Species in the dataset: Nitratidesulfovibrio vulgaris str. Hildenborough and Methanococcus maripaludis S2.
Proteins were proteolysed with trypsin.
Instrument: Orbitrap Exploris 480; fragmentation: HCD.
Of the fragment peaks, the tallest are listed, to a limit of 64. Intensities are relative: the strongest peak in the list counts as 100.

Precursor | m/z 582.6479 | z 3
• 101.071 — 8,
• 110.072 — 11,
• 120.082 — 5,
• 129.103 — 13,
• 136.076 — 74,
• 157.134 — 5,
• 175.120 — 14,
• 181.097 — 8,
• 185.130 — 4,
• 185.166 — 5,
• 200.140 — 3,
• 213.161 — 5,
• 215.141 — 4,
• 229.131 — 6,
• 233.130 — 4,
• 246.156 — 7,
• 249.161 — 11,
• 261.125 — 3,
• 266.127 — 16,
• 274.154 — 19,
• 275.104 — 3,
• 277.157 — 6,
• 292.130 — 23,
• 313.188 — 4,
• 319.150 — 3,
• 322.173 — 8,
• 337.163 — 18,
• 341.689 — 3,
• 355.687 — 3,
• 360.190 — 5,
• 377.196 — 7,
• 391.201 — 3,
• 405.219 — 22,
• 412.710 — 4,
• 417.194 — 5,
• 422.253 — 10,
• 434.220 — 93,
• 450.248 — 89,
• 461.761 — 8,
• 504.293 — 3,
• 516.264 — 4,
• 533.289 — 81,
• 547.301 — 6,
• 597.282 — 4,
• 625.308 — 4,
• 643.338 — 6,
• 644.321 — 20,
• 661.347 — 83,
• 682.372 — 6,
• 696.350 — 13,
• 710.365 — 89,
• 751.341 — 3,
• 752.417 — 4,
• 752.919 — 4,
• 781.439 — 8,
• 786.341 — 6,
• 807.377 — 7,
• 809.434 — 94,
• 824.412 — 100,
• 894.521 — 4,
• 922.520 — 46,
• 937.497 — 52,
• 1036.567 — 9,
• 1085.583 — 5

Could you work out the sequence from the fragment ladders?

The 3+ precursor ion, m/z 582.6479, has neutral mass 1744.922 Da.

y ladder (C-terminus first), start = water + proton (19.018):
y1 175.120: +156.102 = R
y2 246.156: +71.036 = A
y3 377.196: +131.040 = M
y4 434.220: +57.024 = G
y5 533.289: +99.069 = V
y6 661.347: +128.058 = Q
y7 824.412: +163.065 = Y
y8 937.497: +113.085 = L/I
y9 1036.567: +99.070 = V
What remains between the final y ion and the whole peptide (MH+)? 709.36 = residues not identified by this step

b fragments, read from the N-terminus, starting with one proton (1.007):
b2 266.127: +265.120 = perhaps H + Q (order unknown)
b3 337.163: +71.036 = A
b4 450.248: +113.085 = L/I
b5 547.301: +97.053 = P
b6 710.365: +163.064 = Y
b7 809.434: +99.069 = V
b8 922.520: +113.086 = L/I
b9 1085.583: +163.063 = Y

These singly charged ions give only part of the sequence: (265.120 Da)ALPYVLYQVGMAR. Any L could be I.

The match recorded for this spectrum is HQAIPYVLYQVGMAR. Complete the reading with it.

The gap of 265.120 is HQ, calculated 265.117.
Total: 1744.908 Da calculated, 1744.922 Da from the precursor.

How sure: 0.99
Ions assigned:
- 101.071: imm. Q
- 110.072: imm. H
- 136.076: imm. Y
- 157.134: AI-CO internal
- 175.120: y1
- 185.130: AI internal
- 185.166: VL-CO internal
- 213.161: VL internal
- 229.131: y2-NH3
- 233.130: PY-CO internal
- 246.156: y2
- 249.161: LY-CO internal
- 261.125: PY internal
- 266.127: b2
- 274.154: b5(2+)
- 277.157: LY internal
- 292.130: YQ internal
- 313.188: QAI internal
- 319.150: b3-H2O
- 337.163: b3
- 355.687: b6(2+)
- 377.196: y3
- 391.201: YQV internal
- 405.219: b7(2+)
- 412.710: y7(2+)
- 417.194: y4-NH3
- 422.253: a4
- 434.220: y4
- 450.248: b4
- 461.761: b8(2+)
- 516.264: y5-NH3
- 533.289: y5
- 547.301: b5
- 644.321: y6-NH3
- 661.347: y6
- 682.372: a6
- 710.365: b6
- 781.439: a7
- 809.434: b7
- 824.412: y7
- 894.521: a8
- 922.520: b8
- 937.497: y8
- 1036.567: y9
- 1085.583: b9